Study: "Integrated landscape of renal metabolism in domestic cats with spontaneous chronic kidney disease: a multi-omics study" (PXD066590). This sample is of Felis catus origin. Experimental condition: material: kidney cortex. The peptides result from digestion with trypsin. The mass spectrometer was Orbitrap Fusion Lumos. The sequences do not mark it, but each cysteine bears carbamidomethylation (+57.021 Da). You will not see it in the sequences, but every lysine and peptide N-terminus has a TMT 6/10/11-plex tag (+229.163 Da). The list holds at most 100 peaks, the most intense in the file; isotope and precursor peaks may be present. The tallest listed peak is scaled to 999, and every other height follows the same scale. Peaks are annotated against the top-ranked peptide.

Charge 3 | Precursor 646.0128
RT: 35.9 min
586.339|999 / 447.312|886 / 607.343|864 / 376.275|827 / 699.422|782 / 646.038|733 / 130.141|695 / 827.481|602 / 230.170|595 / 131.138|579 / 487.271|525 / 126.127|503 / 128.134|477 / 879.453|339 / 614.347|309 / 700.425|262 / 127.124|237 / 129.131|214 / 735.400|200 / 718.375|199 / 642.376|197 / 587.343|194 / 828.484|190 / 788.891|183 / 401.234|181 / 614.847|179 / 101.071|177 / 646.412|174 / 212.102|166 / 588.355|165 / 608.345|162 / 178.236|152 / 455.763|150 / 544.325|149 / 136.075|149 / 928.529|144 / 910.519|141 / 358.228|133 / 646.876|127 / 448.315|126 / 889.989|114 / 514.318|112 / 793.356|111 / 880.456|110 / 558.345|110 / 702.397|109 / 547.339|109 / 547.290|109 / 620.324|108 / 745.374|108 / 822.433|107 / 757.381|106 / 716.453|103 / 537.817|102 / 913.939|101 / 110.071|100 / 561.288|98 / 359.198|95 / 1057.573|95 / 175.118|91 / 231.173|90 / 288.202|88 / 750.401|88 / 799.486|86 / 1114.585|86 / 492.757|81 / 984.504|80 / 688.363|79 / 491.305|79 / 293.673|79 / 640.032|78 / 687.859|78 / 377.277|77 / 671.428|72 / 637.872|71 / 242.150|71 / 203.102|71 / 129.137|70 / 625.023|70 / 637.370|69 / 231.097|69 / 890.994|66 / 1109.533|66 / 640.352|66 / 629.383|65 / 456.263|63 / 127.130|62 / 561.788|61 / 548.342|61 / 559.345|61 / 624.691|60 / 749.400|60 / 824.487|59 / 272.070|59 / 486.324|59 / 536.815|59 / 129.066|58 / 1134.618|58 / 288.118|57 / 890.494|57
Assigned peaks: 376.275 is y1 +K; 447.312 is y2 +A; 607.343 is y3 +C; 735.400 is y4 +Q; 822.433 is y5 +S; 879.453 is y6 +G; 358.228 is b1 +Q; 487.271 is b2 +E; 586.339 is b3 +V; 699.422 is b4 +L; 827.481 is b5 +Q; 928.529 is b6 +T; 1057.573 is b7 +E; 1114.585 is b8 +G; 718.375 is y4-NH3; 910.519 is b6-H2O; 558.345 is a3; 671.428 is a4; 799.486 is a5; 203.102 is internal TE-CO; 231.097 is internal TE; 242.150 is internal LQ; 288.118 is internal TEG; 101.071 is immonium Q; 230.170 is cleaved tag; 126.127 is reporter ion; 127.124 is reporter ion; 127.130 is reporter ion; 128.134 is reporter ion; 129.131 is reporter ion; 129.137 is reporter ion; 130.141 is reporter ion; 131.138 is reporter ion; 231.173 is cleaved tag isotope; 377.277 is y1 isotope; 448.315 is y2 isotope; 559.345 is a3 isotope; 587.343 is b3 isotope; 608.345 is y3 isotope; 700.425 is b4 isotope; 828.484 is b5 isotope; 880.456 is y6 isotope
Proposed peptides:
1) QEVLQTEGSQCAK	high
Formula: C75[13C]8H140N20[15N]2O28S | Theoretical neutral mass: 1935.0137 Da | Bonds covered: 12 of 12 | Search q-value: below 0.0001 | Protein: V-type proton ATPase subunit H (ATP6V1H, A0ABI7XEG8) | Organism: Felis catus | Measured neutral mass: 1935.017 Da | Residues the ladder does not order: none